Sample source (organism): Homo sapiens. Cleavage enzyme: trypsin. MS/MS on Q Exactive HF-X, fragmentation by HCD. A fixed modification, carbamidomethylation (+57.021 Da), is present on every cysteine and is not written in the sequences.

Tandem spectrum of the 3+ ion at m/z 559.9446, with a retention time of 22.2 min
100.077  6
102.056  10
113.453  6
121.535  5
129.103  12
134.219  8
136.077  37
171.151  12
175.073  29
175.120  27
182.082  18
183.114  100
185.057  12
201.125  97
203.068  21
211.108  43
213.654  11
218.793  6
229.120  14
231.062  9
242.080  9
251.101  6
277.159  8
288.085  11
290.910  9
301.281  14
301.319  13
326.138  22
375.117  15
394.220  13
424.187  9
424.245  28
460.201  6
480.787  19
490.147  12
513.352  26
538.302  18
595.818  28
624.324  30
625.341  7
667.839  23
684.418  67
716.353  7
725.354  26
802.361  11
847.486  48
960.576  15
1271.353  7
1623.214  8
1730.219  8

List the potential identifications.
EVDSGN[Deamidated]DIYGNPIKR
Probability: 0.99

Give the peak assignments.
175.120 [y(1)], 513.352 [y(4)], 684.418 [y(6)], 847.486 [y(7)], 424.245 [y(7) 2+], 960.576 [y(8)], 480.787 [y(8) 2+], 538.302 [y(9) 2+], 595.818 [y(10) 2+], 624.324 [y(11) 2+], 667.839 [y(12) 2+], 725.354 [y(13) 2+], 229.120 [b(2)], 716.353 [y(13)-H2O 2+], 211.108 [b(2)-H2O], 326.138 [b(3)-H2O], 102.056 [a(1)], 201.125 [a(2)], 175.073 [internal-DS-CO], 185.057 [internal-DS-H2O], 203.068 [internal-DS], 231.062 [internal-N[Deamidated]D], 288.085 [internal-GN[Deamidated]D], 375.117 [internal-DSGN[Deamidated]], 136.077 [immonium Y]

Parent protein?
Metalloproteinase inhibitor 2 (TIMP2, P16035), residues 54 to 68.